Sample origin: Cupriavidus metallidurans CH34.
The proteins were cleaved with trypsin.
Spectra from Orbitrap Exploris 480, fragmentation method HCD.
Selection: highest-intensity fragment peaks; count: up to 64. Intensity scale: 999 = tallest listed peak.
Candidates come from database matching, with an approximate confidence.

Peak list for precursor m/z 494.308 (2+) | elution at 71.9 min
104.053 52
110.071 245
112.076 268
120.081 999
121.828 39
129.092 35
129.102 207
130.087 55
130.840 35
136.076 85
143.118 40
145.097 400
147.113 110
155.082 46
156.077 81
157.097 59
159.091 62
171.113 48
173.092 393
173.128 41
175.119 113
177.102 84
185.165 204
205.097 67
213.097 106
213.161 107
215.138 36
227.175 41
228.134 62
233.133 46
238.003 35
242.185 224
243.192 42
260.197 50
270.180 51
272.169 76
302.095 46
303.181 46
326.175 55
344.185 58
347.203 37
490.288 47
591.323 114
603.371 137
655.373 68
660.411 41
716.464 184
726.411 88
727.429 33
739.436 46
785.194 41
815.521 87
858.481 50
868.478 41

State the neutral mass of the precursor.
Applying (m/z − 1.00728) × 2 yields 986.601 Da.

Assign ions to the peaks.
ion	m/z
y1+	147.11
y2+	260.20
y4+	490.29
y5+	603.37
y6+	716.46
y7+	815.52
b2+	173.09
y1-H2O+	129.10
y1-NH3+	130.09
y2-H2O+	242.19
b2-H2O+	155.08
a2+	145.10
internal-IET	344.19

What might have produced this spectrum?
#1 TAVLIETLK	99%

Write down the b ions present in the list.
b2.

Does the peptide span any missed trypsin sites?
The peptide contains none.